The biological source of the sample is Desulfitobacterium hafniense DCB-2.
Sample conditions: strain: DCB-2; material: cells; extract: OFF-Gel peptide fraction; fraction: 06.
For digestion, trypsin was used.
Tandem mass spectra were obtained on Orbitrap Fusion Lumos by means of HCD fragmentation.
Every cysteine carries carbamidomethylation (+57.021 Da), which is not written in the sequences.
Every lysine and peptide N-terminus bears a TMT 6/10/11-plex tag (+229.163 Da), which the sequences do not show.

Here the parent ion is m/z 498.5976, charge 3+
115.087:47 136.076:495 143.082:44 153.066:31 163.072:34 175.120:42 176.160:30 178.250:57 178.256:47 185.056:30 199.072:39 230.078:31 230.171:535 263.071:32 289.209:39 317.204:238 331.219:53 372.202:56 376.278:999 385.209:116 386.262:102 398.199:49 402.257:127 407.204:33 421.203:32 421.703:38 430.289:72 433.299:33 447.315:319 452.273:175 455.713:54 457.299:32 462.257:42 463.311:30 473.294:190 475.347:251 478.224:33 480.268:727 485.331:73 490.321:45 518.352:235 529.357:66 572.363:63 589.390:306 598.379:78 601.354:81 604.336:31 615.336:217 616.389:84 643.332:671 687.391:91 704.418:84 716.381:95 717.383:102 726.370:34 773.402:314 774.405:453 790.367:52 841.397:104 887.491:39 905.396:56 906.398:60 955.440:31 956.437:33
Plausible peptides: {"SYYM[Oxidation]DNVK": "very strong"}
Formula: C61[13C]8H106N12[15N]2O20S
Theoretical neutral mass: 1492.7638 Da
Mass error: +4.8 ppm
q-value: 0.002
Source protein: Periplasmic binding protein (Dhaf_3249, B8G1L5)
Protein positions: 264-271
Precursor neutral mass: 1492.771 Da
Cleavage: one end was not made by the enzyme
Order not shown by the fragments: none
What each peak is:
y1+	376.278
y2+	475.347
y3+	589.390
y4+	704.418
b1+	317.204
b2+	480.268
b3+	643.332
b4+	790.367
b5+	905.396
y3-NH3+	572.363
y4-NH3+	687.391
b2-H2O+	462.257
b4-CH4SO+	726.370
b5-CH4SO+	841.397
b6-CH4SO+	955.440
a1+	289.209
a2+	452.273
a3+	615.336
internal-DN	230.078
internal-M[Oxidation]D	263.071
immonium Y	136.076
intact tag	230.171
b5+ isotope	906.398
b6-CH4SO+ isotope	956.437